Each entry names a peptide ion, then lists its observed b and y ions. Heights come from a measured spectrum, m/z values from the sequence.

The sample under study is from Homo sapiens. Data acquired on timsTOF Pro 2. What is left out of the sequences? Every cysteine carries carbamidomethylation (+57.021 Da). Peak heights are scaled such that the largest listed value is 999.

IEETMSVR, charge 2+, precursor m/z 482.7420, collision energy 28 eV
243.134	179	b2
361.219	132	y3
492.260	322	y4
593.308	437	y5
604.265	18	b5
691.297	36	b6
722.350	999	y6
851.393	577	y7

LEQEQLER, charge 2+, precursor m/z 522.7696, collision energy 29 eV
243.134	165	b2
304.162	154	y2
371.193	174	b3
417.246	210	y3
545.304	410	y4
628.294	236	b5
674.347	589	y5
802.405	999	y6
931.448	329	y7

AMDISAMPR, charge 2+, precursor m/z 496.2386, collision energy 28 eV
272.172	143	y2
318.112	252	b3
403.212	126	y3
431.196	89	b4
474.249	124	y4
518.228	121	b5
561.281	929	y5
589.265	19	b6
674.365	280	y6
789.392	999	y7
920.433	70	y8